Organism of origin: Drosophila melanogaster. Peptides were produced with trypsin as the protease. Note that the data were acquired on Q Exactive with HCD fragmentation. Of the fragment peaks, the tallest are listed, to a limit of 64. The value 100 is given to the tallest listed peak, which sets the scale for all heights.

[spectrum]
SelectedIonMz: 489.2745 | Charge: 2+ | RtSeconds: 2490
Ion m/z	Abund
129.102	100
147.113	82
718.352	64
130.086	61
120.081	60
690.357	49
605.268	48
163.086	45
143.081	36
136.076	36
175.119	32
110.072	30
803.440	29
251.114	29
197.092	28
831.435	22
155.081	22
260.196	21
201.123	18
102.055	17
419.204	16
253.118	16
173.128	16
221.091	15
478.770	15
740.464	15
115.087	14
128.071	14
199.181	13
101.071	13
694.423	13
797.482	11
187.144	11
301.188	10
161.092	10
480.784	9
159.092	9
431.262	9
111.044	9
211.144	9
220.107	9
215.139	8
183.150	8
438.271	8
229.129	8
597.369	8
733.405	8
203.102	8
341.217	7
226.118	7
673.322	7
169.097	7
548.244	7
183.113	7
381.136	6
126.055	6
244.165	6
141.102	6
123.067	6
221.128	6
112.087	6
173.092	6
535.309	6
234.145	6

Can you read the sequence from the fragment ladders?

For the precursor at m/z 489.2745 in charge state 2+, the neutral mass is 976.534 Da.

b ions in order from the N-terminus, measured from a proton (1.007):
b ion 419.204: +418.197 = a gap (residues unknown)
b ion 548.244: +129.040 = E
b ion 605.268: +57.024 = G
b ion 718.352: +113.084 = L/I
b ion 831.435: +113.083 = L/I
Whole peptide (MH+, less water) minus the last b ion: 128.10 = K

Result: {418.197}EGLLK, incomplete where a mass is shown. Mass does not tell L from I, so L stands for either.

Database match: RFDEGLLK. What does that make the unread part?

418.197 = RFD (calculated 418.196)
Calculated mass 976.534 Da; observed 976.534 Da.

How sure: very strong
Fragment annotation:
imm(E): 102.06
imm(R-NH3): 112.09
imm(F): 120.08
y1-H2O: 129.10
y1-NH3: 130.09
y1: 147.11
y2: 260.20
b3: 419.20
b4: 548.24
b5: 605.27
a6: 690.36
b6: 718.35
a7: 803.44
b7: 831.44